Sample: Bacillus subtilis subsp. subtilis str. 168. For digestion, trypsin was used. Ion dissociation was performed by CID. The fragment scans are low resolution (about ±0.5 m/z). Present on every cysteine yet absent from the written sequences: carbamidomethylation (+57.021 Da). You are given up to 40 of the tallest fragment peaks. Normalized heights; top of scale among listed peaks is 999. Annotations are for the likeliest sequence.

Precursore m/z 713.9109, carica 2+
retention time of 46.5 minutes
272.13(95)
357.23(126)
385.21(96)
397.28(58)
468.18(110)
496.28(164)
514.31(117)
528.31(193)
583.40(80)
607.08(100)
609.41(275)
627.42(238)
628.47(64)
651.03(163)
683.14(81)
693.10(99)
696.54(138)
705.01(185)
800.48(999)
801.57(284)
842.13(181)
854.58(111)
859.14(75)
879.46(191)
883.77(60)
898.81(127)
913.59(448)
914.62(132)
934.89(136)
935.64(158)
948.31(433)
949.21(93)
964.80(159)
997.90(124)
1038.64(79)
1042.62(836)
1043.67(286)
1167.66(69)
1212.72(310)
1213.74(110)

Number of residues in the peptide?
The peptide is 13 residues long.

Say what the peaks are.
800.48 y7; 1042.62 y9; 913.59 y8; 1212.72 y11; 1043.67 y9 M+1; 801.57 y7 M+1; 609.41 b6-H2O; 627.42 b6; 705.01 p-H2O²⁺; 496.28 b5-H2O; 914.62 y8 M+1; 357.23 a4; 514.31 b5; 1213.74 y11 M+1; 607.08 y11²⁺; 385.21 b4; 272.13 b3; 1038.64 b10; 1167.66 b11; 628.47 b6 M+1

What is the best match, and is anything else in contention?
1) TLGIELPNTVELK - confident, 99%

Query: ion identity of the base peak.
That's y7 at m/z 800.48, in other words the last 7 residues (PNTVELK), charge 1+.

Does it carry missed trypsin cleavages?
Count: 0.

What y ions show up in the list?
y7, y8, y9 and y11.